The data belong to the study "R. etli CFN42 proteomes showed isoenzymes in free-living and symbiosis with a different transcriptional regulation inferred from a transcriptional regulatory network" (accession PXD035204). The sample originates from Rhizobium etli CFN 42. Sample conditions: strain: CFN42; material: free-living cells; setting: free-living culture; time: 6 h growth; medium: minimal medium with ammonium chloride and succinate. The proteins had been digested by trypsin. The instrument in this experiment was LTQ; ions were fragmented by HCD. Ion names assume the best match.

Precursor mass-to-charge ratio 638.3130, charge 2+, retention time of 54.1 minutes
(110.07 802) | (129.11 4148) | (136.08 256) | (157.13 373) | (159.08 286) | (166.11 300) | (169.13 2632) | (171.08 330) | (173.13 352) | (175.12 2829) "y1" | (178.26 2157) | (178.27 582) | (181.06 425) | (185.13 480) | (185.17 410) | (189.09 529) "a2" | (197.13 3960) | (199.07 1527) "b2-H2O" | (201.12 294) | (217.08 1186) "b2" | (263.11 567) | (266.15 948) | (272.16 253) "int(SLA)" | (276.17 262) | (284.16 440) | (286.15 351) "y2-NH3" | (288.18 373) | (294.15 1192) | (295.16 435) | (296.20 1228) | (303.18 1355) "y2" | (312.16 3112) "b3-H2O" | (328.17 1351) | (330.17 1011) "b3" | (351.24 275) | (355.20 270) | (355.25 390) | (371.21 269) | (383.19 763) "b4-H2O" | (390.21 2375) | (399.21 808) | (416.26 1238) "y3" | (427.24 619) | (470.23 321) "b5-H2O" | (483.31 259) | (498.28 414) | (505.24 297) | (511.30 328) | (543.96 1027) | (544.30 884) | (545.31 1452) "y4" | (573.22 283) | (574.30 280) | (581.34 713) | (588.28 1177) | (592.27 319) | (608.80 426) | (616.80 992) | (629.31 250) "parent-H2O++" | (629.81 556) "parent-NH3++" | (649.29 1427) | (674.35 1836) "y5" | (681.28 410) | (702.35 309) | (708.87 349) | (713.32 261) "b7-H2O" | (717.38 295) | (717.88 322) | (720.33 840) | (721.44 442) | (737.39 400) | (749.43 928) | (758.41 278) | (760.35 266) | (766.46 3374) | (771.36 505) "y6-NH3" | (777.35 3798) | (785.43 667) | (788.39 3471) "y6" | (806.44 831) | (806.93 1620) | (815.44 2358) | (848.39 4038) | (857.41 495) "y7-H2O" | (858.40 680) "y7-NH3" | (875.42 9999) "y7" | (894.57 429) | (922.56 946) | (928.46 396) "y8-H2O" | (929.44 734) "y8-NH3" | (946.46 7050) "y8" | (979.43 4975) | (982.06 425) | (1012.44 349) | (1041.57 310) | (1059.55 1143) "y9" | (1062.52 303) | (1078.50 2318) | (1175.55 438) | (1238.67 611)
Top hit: ESLASNEELQR
Certainty: secure, 99%
Competing matches: nothing close
Calculated monoisotopic mass: 1274.6103 Da
Share of listed intensity explained: 38%
Taxon: Rhizobium etli
Order not shown by the fragments: E1-S2